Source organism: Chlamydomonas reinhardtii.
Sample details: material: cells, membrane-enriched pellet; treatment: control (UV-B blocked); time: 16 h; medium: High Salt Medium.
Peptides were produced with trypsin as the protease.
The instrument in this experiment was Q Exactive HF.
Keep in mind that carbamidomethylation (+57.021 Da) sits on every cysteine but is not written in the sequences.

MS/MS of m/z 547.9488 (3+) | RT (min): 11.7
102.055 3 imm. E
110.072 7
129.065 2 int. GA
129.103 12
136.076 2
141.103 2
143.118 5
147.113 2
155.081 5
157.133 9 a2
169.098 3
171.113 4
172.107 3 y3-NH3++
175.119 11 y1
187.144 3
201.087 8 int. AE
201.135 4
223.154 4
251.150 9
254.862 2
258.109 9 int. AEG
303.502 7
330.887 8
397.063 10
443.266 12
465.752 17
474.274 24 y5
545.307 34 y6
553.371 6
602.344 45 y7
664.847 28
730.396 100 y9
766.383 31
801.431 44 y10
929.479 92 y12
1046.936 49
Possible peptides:
#1 ALQAEAEGAAGAGAGGGKR, probability 0.90
Chemical formula: C66H112N24O25; Monoisotopic mass: 1640.8230 Da; Precursor mass error: +0.9 ppm; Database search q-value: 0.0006